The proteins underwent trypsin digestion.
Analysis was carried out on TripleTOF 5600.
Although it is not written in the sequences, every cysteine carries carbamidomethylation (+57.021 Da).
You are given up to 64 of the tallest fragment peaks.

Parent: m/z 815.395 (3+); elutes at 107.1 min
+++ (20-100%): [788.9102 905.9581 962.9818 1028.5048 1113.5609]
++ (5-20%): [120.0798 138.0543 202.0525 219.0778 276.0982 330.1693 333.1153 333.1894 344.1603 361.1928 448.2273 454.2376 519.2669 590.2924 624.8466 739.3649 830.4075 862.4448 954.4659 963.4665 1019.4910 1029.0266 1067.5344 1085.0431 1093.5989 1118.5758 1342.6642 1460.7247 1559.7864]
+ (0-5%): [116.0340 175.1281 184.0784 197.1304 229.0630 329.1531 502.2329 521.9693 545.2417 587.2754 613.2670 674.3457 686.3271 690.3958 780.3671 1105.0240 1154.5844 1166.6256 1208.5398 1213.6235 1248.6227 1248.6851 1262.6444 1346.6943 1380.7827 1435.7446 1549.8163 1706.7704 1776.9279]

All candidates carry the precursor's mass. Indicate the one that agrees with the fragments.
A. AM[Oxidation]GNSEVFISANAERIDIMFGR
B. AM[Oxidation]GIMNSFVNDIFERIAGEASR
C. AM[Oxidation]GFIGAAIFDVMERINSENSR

B, that is, AM[Oxidation]GIMNSFVNDIFERIAGEASR. Number of matched b and y ions: 4 for A, 15 for B and 4 for C.

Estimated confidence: almost certain, 99%
Peaks accounted for:
y18^2: 1028.5048
y20^2: 1113.5609
y16^2: 905.9581
y14^2: 788.9102
y17^2: 962.9818
y15^2: 862.4448
b3: 276.0982
y11^2: 624.8466
b2: 219.0778
y19^2: 1085.0431
imm. F: 120.0798
y6: 590.2924
y10-NH3: 1118.5758
b17-H2O^2: 954.4659
y13-NH3: 1460.7247
y3: 333.1894
y13^2: 739.3649
y14-NH3: 1559.7864
b17^2: 963.4665
y18-H2O^2: 1019.4910
y5-NH3: 502.2329
y11: 1248.6851
y12-NH3: 1346.6943
y20-NH3^2: 1105.0240